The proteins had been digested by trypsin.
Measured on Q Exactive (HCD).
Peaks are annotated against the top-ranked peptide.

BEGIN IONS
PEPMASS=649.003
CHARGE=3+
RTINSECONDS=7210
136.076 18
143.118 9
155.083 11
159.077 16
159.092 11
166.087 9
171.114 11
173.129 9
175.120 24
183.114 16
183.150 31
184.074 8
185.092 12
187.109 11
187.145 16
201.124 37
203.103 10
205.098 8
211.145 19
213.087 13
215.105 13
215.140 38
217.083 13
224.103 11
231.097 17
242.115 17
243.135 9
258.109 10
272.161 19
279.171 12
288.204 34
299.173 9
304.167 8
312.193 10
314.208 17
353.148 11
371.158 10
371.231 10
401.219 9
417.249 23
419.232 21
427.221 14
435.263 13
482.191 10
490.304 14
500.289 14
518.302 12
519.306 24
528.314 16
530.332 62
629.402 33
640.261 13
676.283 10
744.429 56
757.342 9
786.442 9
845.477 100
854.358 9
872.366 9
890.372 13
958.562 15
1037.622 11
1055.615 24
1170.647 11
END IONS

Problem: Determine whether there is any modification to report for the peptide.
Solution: Nope.

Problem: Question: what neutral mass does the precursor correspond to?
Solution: First m/z − 1.00728, then × 3: 1943.987 Da.

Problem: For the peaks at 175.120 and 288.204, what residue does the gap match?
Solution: The residue matching the gap of 113.084 is leucine or isoleucine (L/I), residue mass 113.084.

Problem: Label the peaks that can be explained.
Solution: {"175.12": "y1", "288.20": "y2", "417.25": "y3", "530.33": "y4", "629.40": "y5", "744.43": "y6", "845.48": "y7", "958.56": "y8", "1055.62": "y9", "528.31": "y9++", "1170.65": "y10", "159.08": "b2", "676.28": "b7", "890.37": "b9", "519.31": "y9-H2O++", "242.12": "b3-H2O", "371.16": "b4-H2O", "757.34": "b8-H2O", "872.37": "b9-H2O", "143.12": "AV-CO internal", "171.11": "AV internal", "183.15": "PL-CO internal", "185.09": "DP-CO internal", "187.11": "VD-CO internal", "187.15": "LT-CO internal", "203.10": "TT internal", "211.15": "PL internal", "213.09": "DP internal", "215.11": "VD internal", "215.14": "LT internal", "217.08": "ES internal", "231.10": "TE internal", "243.14": "IE internal", "312.19": "PLT internal", "427.22": "DPLT internal"}

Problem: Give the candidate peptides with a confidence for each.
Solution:
- GTTEESAVDPLTDVIELR | firm, 99%

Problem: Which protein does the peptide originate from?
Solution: Uncharacterized protein (NEMVEDRAFT_v1g70038, A7S7J2), residues 340 to 357 (shared; other genes: 2).

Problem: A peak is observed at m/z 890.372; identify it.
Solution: The m/z 890.372 peak is b9, meaning the first 9 residues (GTTEESAVD), charge 1+.

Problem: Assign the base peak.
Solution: m/z 845.477: y7, the last 7 residues (TDVIELR), charge 1+.

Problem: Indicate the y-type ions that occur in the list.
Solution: y1, y2, y3, y4, y5, y6, y7, y8, y9 and y10.